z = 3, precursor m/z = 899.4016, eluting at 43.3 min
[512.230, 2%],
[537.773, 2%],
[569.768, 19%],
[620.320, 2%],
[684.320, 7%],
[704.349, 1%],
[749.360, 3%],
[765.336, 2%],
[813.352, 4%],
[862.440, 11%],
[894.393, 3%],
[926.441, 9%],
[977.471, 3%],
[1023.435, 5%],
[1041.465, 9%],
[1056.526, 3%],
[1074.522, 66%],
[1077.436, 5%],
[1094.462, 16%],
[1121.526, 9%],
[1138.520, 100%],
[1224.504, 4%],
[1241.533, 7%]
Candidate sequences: {"FDSSTNLEEAFMSVPDLETM[Oxidation]NFR": "90%"}
PTMs: oxidation on M20
Error: +1.8 ppm
Intensity explained: 98%
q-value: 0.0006
Order taken from the database: F1-L7, M12-V14, T19-R23
Peak identities: 684.32: y5, 813.35: y6 +E, 926.44: y7 +L, 1041.47: y8 +D, 1138.52: y9 +P, 569.77: y9++, 765.34: b7, 894.39: b8 +E, 1023.44: b9 +E, 1094.46: b10 +A, 1241.53: b11 +F, 620.32: y5-CH4SO, 749.36: y6-CH4SO, 862.44: y7-CH4SO, 977.47: y8-CH4SO, 512.23: y8-H2O++, 1074.52: y9-CH4SO, 1121.53: y19-H2O++, 1077.44: b10-NH3, 1224.50: b11-NH3

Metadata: The biological material was derived from Arabidopsis thaliana. Digestion enzyme: trypsin. Data acquired on Q Exactive.